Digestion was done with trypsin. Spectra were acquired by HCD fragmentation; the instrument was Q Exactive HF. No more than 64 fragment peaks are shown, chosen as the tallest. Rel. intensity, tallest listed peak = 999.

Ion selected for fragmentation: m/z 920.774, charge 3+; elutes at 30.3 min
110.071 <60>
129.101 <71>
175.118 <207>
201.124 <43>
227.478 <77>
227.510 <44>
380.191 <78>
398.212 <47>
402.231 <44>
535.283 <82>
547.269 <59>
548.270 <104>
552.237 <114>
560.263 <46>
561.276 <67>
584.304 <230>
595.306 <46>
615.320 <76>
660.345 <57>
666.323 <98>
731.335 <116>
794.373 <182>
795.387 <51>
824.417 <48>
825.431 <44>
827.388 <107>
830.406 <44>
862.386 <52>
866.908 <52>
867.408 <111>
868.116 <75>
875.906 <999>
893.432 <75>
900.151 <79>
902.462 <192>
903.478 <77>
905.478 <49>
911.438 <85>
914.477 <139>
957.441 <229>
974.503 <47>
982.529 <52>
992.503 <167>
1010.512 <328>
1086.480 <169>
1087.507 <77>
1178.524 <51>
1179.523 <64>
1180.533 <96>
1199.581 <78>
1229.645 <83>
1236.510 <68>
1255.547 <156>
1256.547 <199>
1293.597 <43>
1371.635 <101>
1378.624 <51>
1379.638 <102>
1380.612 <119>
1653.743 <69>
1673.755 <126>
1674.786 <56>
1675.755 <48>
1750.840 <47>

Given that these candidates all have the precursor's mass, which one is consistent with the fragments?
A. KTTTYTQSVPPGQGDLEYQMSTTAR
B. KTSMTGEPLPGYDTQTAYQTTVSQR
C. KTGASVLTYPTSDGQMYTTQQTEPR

A (KTTTYTQSVPPGQGDLEYQMSTTAR). Counting the matched b and y ions gives 17 for A, 2 for B and 2 for C.

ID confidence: 0.99
Fragment annotation: 175.12 -> y1 +R; 535.28 -> y5; 666.32 -> y6 +M; 794.37 -> y7 +Q; 957.44 -> y8 +Y; 1086.48 -> y9 +E; 1199.58 -> y10 +L; 1371.64 -> y12 +GD; 1653.74 -> y15 +PGQ; 827.39 -> y15^2; 1750.84 -> y16 +P; 875.91 -> y16^2; 595.31 -> b5; 824.42 -> b7 +TQ; 911.44 -> b8 +S; 1010.51 -> b9 +V; 1293.60 -> b24^2; 866.91 -> y16-H2O^2; 867.41 -> y16-NH3^2; 893.43 -> b8-H2O; 992.50 -> b9-H2O; 380.19 -> int(PPGQ); 552.24 -> int(PPGQGD)